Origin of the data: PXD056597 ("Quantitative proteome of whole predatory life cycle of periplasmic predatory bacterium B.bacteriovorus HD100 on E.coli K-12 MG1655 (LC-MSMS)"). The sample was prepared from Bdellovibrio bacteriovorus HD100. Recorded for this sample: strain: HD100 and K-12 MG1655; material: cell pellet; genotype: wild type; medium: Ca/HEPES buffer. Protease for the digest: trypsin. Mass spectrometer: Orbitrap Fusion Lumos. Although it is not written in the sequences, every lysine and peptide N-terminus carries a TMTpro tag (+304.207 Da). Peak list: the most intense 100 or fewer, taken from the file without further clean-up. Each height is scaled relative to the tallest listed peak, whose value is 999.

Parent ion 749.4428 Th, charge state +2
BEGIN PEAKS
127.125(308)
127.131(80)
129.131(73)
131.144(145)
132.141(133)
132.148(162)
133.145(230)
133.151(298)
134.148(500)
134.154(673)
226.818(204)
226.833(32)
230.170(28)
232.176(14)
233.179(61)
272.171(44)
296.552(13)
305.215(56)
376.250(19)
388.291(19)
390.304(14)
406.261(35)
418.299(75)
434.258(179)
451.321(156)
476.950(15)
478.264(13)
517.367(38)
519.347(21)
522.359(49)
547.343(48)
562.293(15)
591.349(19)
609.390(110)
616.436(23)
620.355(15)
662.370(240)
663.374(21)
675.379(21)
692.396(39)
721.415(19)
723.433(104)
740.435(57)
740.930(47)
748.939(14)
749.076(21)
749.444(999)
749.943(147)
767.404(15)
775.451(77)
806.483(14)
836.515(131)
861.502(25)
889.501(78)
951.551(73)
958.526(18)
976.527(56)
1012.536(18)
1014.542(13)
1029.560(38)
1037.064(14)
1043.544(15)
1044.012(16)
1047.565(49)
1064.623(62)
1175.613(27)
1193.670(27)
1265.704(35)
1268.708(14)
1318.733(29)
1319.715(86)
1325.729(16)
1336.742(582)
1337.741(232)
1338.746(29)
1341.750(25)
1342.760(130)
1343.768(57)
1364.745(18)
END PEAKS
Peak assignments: reporter ion 127.125, reporter ion 127.131, reporter ion 129.131, reporter ion 131.144, reporter ion 132.141, reporter ion 132.148, reporter ion 133.145, reporter ion 133.151, reporter ion 134.148, reporter ion 134.154, tag ion 305.215, a1+ 406.261, b1+ 434.258, y1+ 451.321, a2+ 519.347, y2+ 522.359, b2+ 547.343, y3+ 609.390, b3+ 662.370, b3+ iso1 663.374, y4+ 723.433, precursor-H2O++ 740.435, precursor-H2O++ iso1 740.930, precursor++ 749.444, precursor++ iso1 749.943, b4+ 775.451, y5+ 836.515, a5+ 861.502, b5+ 889.501, y6+ 951.551, b6-H2O+ 958.526, b6+ 976.527, b7-H2O+ 1029.560, b7+ 1047.565, y7+ 1064.623
Rank 1: EIDLNSAK
Chance of being right: 85%
Also possible: EIDINSAK (confidence 15%)
PTMs: only the fixed ones
Calculated monoisotopic mass: 1496.8696 Da
Explained intensity: 71%
Precursor neutral mass: 1496.871 Da